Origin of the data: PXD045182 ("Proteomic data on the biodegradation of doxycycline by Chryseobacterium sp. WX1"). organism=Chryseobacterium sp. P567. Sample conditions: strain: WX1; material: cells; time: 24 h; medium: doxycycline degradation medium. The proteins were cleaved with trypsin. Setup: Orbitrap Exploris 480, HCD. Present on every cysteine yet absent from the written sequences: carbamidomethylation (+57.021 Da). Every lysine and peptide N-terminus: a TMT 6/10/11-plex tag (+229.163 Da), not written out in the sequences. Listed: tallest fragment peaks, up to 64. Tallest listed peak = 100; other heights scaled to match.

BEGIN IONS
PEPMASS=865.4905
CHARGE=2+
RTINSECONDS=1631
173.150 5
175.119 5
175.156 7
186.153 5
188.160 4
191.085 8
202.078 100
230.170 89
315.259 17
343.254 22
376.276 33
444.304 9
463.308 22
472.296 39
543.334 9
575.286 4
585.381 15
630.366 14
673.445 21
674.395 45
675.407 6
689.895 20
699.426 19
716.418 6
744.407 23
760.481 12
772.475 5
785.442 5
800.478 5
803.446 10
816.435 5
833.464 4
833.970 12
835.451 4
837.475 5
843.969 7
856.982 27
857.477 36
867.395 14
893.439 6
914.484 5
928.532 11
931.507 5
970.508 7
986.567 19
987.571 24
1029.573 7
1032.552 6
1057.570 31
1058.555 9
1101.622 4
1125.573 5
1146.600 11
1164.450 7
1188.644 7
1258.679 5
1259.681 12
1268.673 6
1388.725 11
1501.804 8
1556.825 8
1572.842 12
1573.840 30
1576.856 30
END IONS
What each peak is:
intact tag 230.170
a1 315.259
b1 343.254
y1 376.276
a2 444.304
y2 463.308
b2 472.296
b3 543.334
b4 630.366
y4 673.445
a5 716.418
b5 744.407
y5 760.481
precursor-NH3^2 856.982
precursor-NH3^2 isotope 857.477
b7 970.508
y7 986.567
y10 1258.679
Ranking:
1. LEASNPESPISK [near certain, 99%]
Mods: only the fixed ones | Elemental formula: C70[13C]8H130N16[15N]2O25 | Calculated monoisotopic mass: 1728.9664 Da | Share of listed intensity explained: 42% | Cleavages seen: 9 of 11 | Termini: one end was not made by the enzyme